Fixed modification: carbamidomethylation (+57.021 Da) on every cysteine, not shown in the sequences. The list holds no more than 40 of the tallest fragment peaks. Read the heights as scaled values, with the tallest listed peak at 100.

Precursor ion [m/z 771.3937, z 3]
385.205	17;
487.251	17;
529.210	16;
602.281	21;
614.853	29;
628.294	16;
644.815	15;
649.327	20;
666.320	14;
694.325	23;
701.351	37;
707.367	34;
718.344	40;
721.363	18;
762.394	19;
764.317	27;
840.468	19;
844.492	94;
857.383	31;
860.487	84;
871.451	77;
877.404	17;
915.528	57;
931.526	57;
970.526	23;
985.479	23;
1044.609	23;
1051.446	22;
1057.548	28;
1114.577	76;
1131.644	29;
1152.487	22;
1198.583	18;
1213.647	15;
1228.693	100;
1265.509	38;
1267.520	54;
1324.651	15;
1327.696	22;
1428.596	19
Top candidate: KESYWYKNVGSVVAVDQDPK, very high
Modified residues: none
Chemical formula: C105H158N26O33
Precursor mass error: +4.7 ppm
Matched intensity: 35%
Bonds covered: 11 of 19
Peak assignments: y4+ 487.251 | y5+ 602.281 | b5+ 694.325 | y6+ 701.351 | b12++ 721.363 | b13-NH3++ 762.394 | b6+ 857.383 | y8+ 871.451 | y9+ 970.526 | b7+ 985.479 | y10+ 1057.548 | y11+ 1114.577 | b9+ 1198.583 | y12+ 1213.647 | b11-H2O+ 1324.651 | y13+ 1327.696

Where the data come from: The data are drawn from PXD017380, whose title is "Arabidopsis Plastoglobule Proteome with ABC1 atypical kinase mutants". Species: Arabidopsis thaliana. Sample details: strain: Col-0; time: 2.5 weeks growth; medium: soil, 16 hour photoperiod. Protein digestion was performed with trypsin. These spectra were measured on Q Exactive.